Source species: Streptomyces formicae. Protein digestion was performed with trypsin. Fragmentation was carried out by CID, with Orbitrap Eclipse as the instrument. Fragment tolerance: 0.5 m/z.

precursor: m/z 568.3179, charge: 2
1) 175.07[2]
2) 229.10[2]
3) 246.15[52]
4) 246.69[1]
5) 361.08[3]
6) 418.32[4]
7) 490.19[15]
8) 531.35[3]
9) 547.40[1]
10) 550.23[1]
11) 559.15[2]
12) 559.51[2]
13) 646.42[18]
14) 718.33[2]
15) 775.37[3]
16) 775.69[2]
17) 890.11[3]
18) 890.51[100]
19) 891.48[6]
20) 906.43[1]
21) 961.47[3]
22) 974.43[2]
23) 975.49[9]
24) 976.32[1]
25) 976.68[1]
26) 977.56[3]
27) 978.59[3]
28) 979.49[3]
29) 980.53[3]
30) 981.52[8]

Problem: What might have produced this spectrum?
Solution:
1) (tmtpro)-LLDEDAR - 0.99

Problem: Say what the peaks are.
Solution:
ion	m/z
y1	175.07
y2-NH3	229.10
y2	246.15
y3	361.08
b1	418.32
y4	490.19
b2	531.35
prec-H2O^2	559.51
b3	646.42
y6	718.33
b4	775.37
b5	890.51
b5 13C	891.48
b6	961.47